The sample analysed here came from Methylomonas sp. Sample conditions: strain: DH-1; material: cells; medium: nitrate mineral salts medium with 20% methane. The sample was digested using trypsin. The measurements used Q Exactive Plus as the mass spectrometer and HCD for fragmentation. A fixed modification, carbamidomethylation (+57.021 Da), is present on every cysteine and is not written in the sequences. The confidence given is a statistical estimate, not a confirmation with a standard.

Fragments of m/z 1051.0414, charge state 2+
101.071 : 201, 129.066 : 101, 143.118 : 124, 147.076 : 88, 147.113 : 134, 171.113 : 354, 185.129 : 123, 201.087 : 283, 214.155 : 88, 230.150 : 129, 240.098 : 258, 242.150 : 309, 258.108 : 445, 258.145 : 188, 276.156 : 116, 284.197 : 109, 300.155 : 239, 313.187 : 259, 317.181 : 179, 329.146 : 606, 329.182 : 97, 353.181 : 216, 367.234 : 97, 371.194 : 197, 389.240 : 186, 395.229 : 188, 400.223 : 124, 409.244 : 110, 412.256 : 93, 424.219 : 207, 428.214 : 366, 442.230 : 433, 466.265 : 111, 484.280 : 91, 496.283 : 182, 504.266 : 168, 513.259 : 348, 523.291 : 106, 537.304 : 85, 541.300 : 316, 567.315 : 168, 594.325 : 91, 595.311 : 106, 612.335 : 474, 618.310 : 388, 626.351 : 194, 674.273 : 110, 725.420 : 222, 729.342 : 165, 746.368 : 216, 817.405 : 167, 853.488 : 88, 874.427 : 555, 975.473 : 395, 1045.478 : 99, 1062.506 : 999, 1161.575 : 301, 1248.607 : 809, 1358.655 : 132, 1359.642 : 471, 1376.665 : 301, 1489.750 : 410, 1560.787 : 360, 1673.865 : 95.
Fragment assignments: 147.113 is y(1), 276.156 is y(2), 389.240 is y(3), 504.266 is y(4), 618.310 is y(5), 746.368 is y(6), 817.405 is y(7), 874.427 is y(8), 975.473 is y(9), 1062.506 is y(10), 1161.575 is y(11), 1248.607 is y(12), 1376.665 is y(13), 1489.750 is y(14), 1560.787 is y(15), 1673.865 is y(16), 171.113 is b(2), 300.155 is b(3), 428.214 is b(4), 541.300 is b(5), 612.335 is b(6), 725.420 is b(7), 258.145 is y(2)-H2O, 729.342 is y(6)-NH3, 1045.478 is y(10)-NH3, 1358.655 is y(13)-H2O, 1359.642 is y(13)-NH3, 523.291 is b(5)-H2O, 594.325 is b(6)-H2O, 595.311 is b(6)-NH3, 143.118 is a(2), 129.066 is int. GA, 185.129 is int. LA, 201.087 is int. AE, 214.155 is int. QL-CO, 240.098 is int. EQ-H2O, 242.150 is int. QL, 258.108 is int. EQ, 313.187 is int. QLA, 329.146 is int. AEQ, 329.182 is int. LQS, 353.181 is int. EQL-H2O, 371.194 is int. EQL, 442.230 is int. AEQL, 101.071 is Imm-Q
Hits:
* VAEQLALQSVSTGAQNDLEK | 0.99
Molecular formula: C88H149N25O34 | Theoretical neutral mass: 2100.0699 Da | Intensity explained: 82% | Cleavages seen: 18 of 19 | Source protein: ATP-dependent zinc metalloprotease FtsH (ftsH, A0A177N3Q3) | Residues: 499-518 | Observed mass: 2100.068 Da